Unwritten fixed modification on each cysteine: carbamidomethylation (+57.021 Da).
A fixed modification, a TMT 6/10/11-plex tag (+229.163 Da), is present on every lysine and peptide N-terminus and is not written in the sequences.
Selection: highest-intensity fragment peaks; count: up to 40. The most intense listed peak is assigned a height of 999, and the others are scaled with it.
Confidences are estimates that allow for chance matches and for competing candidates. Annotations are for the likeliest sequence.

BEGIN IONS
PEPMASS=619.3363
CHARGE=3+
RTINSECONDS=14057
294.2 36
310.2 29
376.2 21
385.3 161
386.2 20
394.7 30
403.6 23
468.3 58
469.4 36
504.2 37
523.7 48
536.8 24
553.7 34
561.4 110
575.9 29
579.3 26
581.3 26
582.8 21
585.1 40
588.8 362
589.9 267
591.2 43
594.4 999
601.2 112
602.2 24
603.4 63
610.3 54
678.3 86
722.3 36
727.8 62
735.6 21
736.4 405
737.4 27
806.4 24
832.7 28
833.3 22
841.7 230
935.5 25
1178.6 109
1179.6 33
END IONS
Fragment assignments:
y4 385.3
y6 +PV 581.3
y7 +P 678.3
b6 806.4
b7 +E 935.5
b9 +NE 1178.6
b12^2 +PPV 736.4
b14^2 +PL 841.7
y11^2 or b14^3 561.4
y4 M+1 386.2
b9 M+1 1179.6
Rank 1: SLFASAENEPPVPLVG
Estimated probability: 0.90
PTMs: only the fixed ones | Molecular formula: C82[13C]4H135N18[15N]O26 | Monoisotopic mass: 1854.9930 Da | Mass error: -3.2 ppm | Share of listed intensity explained: 32% | Bonds covered: 6 of 15 | Species: Rattus norvegicus | Observed mass: 1854.987 Da

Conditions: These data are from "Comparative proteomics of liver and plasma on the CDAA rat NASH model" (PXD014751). Organism of origin: Rattus norvegicus. Sample details: strain: Han Wistar (RjHan:WI); time: 12 weeks on diet; diet: CDAA and CSAA animals mixed in one TMT plex. Proteolytic enzyme: trypsin. Precursors were fragmented using CID; instrument: Orbitrap Fusion Lumos. Fragment tolerance: 0.5 m/z.